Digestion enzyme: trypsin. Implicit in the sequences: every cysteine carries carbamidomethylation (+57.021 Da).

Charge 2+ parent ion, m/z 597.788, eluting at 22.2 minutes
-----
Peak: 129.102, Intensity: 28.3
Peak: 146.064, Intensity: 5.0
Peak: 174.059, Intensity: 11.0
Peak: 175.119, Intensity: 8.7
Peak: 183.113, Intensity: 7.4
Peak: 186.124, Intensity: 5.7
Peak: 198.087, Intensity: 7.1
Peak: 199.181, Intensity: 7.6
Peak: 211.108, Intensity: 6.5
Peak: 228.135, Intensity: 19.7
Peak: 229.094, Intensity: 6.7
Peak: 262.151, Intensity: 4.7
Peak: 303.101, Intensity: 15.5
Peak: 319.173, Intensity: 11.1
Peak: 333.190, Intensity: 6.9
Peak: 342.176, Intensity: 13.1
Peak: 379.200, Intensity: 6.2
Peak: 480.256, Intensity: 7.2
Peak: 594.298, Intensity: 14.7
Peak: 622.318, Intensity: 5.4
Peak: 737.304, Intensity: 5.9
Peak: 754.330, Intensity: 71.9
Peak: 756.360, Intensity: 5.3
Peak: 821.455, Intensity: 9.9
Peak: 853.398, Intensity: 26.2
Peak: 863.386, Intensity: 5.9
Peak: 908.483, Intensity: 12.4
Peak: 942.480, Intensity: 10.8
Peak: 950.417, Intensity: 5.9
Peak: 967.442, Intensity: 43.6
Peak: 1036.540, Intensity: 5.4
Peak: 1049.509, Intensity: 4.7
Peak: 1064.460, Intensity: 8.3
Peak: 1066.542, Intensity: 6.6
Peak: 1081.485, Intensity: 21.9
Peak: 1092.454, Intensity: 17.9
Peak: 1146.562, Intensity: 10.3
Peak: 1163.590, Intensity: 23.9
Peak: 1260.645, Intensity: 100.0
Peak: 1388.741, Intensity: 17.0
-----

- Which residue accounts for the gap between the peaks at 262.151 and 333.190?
  That is a gap of 71.039, so it matches alanine (A) (residue mass 71.037).

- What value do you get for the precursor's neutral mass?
  1193.561 Da [(m/z − 1.00728) × 2].

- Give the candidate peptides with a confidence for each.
  INNVCNFASR (99%)

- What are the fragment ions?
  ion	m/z
y1 +R	175.119
y2 +S	262.151
y3 +A	333.190
y4 +F	480.256
y5 +N	594.298
y6 +C	754.330
y7 +V	853.398
y8 +N	967.442
y9 +N	1081.485
b2 +IN	228.135
b3 +N	342.176
y6-NH3	737.304
y8-NH3	950.417
y9-NH3	1064.460
b2-NH3	211.108
internal NN	229.094

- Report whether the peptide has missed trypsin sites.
  No missed sites.

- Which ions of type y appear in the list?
  y1, y2, y3, y4, y5, y6, y7, y8 and y9.